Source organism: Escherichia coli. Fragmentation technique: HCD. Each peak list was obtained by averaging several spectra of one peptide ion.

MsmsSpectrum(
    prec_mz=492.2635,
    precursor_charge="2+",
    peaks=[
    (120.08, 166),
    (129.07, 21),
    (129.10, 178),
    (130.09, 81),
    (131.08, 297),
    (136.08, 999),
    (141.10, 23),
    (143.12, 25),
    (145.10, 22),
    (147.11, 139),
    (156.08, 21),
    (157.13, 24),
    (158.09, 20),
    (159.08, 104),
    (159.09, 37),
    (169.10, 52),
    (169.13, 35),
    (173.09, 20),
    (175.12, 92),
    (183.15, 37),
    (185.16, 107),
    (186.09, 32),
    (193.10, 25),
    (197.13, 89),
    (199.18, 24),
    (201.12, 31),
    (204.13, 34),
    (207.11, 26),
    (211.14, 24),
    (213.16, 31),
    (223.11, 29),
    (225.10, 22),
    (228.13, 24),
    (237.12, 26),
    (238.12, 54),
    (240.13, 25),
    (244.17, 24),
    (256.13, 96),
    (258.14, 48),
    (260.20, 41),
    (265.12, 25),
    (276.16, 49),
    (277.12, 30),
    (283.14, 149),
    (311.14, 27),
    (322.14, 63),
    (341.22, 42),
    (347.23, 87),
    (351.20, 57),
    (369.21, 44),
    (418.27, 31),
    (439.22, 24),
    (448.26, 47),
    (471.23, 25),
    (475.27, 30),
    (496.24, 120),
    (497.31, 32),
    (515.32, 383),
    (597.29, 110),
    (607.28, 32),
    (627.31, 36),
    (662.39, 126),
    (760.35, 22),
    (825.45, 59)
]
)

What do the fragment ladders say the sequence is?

The neutral mass calculated from the precursor m/z 492.2635 and charge 2+ is 982.512 Da.

The y series is read from the C-terminus and starts from water plus a proton (19.018):
y1 147.11: +128.09 = K
y2 260.20: +113.09 = L/I
y3 347.23: +87.03 = S
y4 418.27: +71.04 = A
y5 515.32: +97.05 = P
y6 662.39: +147.07 = F
y7 825.45: +163.06 = Y
Last y ion to whole peptide (MH+): 158.07 = tentatively A + S, or G + T, order unknown

The b-ion series, read from the N-terminus, with a start of 1.007 (one proton):
b2 159.08: +158.07 = tentatively A + S, or G + T, order unknown
b3 322.14: +163.06 = Y

These singly charged ions give only part of the sequence: [158.07]YFPASLK. Leu and Ile weigh the same, so both are written L.

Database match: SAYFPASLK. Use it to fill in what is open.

The gap of 158.07 is SA, calculated 158.069.
Its calculated mass is 982.512 Da, and the precursor gives 982.512.

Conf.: 99%
Matched peaks:
mz,ion
136.08,imm(Y)
515.32,y5
131.08,a2
129.10,y1-H2O
120.08,imm(F)
283.14,internal YF-CO
147.11,y1
662.39,y6
159.08,b2
256.13,internal PAS
347.23,y3
130.09,y1-NH3
322.14,b3
825.45,y7
238.12,internal PAS-H2O
169.10,internal PA
369.21,internal PASL
260.20,y2
497.31,y5-H2O
201.12,y4-NH3 2+
418.27,y4
311.14,internal YF
141.10,internal PA-CO